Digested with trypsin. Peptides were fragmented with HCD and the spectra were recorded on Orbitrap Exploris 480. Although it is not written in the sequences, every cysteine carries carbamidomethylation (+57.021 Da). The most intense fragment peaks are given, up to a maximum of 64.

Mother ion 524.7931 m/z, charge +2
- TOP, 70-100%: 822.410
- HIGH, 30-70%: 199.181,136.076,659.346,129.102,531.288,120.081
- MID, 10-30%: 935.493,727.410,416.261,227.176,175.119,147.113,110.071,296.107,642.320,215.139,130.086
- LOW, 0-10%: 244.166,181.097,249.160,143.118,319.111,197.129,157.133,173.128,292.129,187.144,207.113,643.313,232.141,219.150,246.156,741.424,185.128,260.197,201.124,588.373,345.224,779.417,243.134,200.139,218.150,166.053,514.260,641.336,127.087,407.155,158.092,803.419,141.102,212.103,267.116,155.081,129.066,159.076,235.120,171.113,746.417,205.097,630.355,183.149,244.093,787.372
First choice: ILYQDALGR
Probability correct: 0.99
Chemical formula: C47H77N13O14 | Calculated mass: 1047.5713 Da | Precursor mass error: +0.3 ppm | Bonds covered: 8 of 8 | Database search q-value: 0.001 | Stretches of unproven order: none
Fragment ions: {"136.076": "immonium Y", "143.118": "int(LG-CO)", "157.133": "int(AL-CO)", "158.092": "y1-NH3", "171.113": "int(LG)", "175.119": "y1", "185.128": "int(AL)", "199.181": "a2", "227.176": "b2", "232.141": "y2", "244.093": "int(QD)", "292.129": "int(YQ)", "345.224": "y3", "407.155": "int(YQD)", "416.261": "y4", "514.260": "y5-NH3", "531.288": "y5", "641.336": "y6-H2O", "642.320": "y6-NH3", "659.346": "y6", "822.410": "y7", "935.493": "y8"}